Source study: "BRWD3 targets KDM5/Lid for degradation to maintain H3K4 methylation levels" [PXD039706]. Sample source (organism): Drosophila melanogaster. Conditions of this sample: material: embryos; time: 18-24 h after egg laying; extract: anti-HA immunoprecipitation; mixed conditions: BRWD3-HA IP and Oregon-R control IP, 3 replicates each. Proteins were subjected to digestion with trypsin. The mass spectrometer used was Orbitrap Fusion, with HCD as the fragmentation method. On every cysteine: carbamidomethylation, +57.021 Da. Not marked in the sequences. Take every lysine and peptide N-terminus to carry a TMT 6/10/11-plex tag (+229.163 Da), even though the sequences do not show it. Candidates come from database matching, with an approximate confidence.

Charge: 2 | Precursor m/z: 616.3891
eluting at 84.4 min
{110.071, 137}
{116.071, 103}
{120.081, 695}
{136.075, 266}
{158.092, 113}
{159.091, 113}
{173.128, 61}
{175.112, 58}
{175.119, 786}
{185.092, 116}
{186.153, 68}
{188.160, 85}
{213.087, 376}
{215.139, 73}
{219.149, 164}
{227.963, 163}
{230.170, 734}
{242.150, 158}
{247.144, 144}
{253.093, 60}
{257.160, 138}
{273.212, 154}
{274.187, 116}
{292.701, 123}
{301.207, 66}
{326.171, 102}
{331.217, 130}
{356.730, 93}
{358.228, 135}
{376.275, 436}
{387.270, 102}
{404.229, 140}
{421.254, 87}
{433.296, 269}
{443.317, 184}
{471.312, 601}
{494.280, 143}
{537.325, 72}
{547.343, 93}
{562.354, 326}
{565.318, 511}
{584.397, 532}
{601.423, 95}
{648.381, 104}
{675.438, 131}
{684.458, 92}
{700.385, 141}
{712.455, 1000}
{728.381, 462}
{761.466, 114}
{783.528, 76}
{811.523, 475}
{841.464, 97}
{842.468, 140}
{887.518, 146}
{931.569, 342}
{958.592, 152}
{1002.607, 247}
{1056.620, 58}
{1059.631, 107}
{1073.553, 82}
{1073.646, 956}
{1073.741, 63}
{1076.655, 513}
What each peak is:
y1+	175.119
y2+	274.187
y3+	421.254
y5+	648.381
y6+	761.466
y8+	931.569
b1+	301.207
b2+	358.228
b3+	471.312
b4+	584.397
b5+	712.455
b6+	811.523
b7+	958.592
y1-NH3+	158.092
y2-NH3+	257.160
y3-NH3+	404.229
a1+	273.212
a3+	443.317
a5+	684.458
a6+	783.528
int(VF-CO)	219.149
int(LQ)	242.150
int(VF)	247.144
immonium F	120.081
cleaved tag	230.170
Candidate peptides:
1. AGLLQVFVR (0.99)
Molecular formula: C55[13C]4H99N14[15N]O13
Precursor error: -1.2 ppm
Explained intensity: 50%
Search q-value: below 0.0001
Measured neutral mass: 1230.764 Da